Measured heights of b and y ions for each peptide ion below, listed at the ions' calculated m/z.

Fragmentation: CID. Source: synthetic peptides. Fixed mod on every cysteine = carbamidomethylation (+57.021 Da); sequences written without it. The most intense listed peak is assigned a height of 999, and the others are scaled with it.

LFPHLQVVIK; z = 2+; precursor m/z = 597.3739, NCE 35
261.160	30	b2
418.771	50	y7++
458.334	40	y4
467.779	999	b8++
495.271	20	b4
540.832	20	y9++
586.392	30	y5
699.476	60	y6
736.414	10	b6
836.535	20	y7
933.588	140	y8
934.551	80	b8
1047.635	20	b9

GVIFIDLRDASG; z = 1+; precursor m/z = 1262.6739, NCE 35
505.237	10	y5
530.334	10	b5
618.321	999	y6
645.361	40	b6
733.348	60	y7
758.445	20	b7
846.432	10	y8
914.546	120	b8
993.500	30	y9
1029.573	290	b9
1100.610	50	b10
1106.584	30	y10
1187.642	180	b11
1205.652	30	y11

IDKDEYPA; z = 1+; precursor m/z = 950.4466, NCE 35
472.240	20	b4
601.283	50	b5
722.336	20	y6
764.346	999	b6
861.399	30	b7

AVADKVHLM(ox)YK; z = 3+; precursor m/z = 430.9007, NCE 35
171.113	50	b2
467.763	40	y7++
525.276	40	y8++
560.795	999	y9++
610.329	20	y10++

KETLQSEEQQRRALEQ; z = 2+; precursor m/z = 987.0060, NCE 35
514.783	20	y8++
579.305	20	y9++
600.335	30	b5
616.341	70	y5
643.826	20	y10++
687.367	30	b6
751.371	30	y12++
757.390	70	b12++
772.442	30	y6
792.908	30	b13++
807.913	50	y13++
816.410	60	b7
849.450	240	b14++
858.437	639	y14++
900.501	90	y7
913.971	999	b15++
922.958	759	y15++
945.452	90	b8
1028.560	90	y8
1073.511	20	b9
1157.602	90	y9
1201.570	20	b10
1286.645	30	y10
1357.671	60	b11
1373.677	10	y11

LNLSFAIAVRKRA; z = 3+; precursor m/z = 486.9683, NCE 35
228.134	150	b2
315.214	20	y5++
341.218	40	b3
350.732	20	y6++
374.251	20	y3
407.275	40	y7++
428.250	80	b4
442.793	260	y8++
516.327	440	y9++
530.352	20	y4
543.327	10	b10++
559.843	569	y10++
575.319	30	b5
607.374	40	b11++
616.385	999	y11++
629.421	30	y5
646.356	10	b6
673.407	300	y12++
685.425	90	b12++
700.458	10	y6

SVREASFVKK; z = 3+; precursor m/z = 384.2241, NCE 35
147.113	158	y1
187.108	158	b2
261.176	368	y4++
272.148	105	b5++
275.208	210	y2
304.692	368	y5++
315.664	105	b6++
340.211	315	y6++
343.209	105	b3
374.276	683	y3
472.251	315	b4
482.782	999	y8++
502.780	683	b9++
521.345	579	y4
532.317	105	y9++
543.289	315	b5
608.377	263	y5
630.321	315	b6
777.389	105	b7
876.457	105	b8

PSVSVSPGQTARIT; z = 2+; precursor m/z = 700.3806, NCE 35
284.160	40	b3
371.193	60	b4
389.251	40	y3
422.238	70	y8++
460.288	40	y4
470.261	70	b5
557.293	100	b6
558.804	20	y11++
561.336	80	y5
584.309	170	b12++
608.338	40	y12++
640.852	340	b13++
651.854	10	y13++
654.346	20	b7
689.394	10	y6
746.416	50	y7
839.426	30	b9
843.468	839	y8
930.500	999	y9
940.473	30	b10
1011.511	20	b11
1029.569	130	y10
1116.601	220	y11
1215.669	50	y12
1302.701	20	y13